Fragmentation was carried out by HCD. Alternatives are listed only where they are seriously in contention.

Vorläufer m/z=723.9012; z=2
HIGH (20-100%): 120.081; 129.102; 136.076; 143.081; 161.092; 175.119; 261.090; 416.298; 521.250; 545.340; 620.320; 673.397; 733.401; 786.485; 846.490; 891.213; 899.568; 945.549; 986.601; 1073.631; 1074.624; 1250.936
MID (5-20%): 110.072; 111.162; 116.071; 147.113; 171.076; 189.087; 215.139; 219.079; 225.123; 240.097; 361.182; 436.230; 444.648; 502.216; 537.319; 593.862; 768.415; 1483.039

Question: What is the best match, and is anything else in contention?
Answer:
1. MEISSILQELKR, probability 99%

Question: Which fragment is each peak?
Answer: y6 at 786.485, y9 isotope at 1074.624, y1 at 175.119, b2 at 261.090, y9 at 1073.631, y5 at 673.397, y8 at 986.601, y7 at 899.568, y3 at 416.298, y4 at 545.340, y9 2+ at 537.319, y10 2+ at 593.862

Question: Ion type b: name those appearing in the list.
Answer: b2.

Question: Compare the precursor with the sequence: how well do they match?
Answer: A theoretical m/z of 723.9029 puts the error at -2.3 ppm.

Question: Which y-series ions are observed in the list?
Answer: y1, y3, y4, y5, y6, y7, y8, y9 and y10.

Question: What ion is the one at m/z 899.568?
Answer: Peak m/z 899.568 -> y7: the last 7 residues (ILQELKR), charge 1+.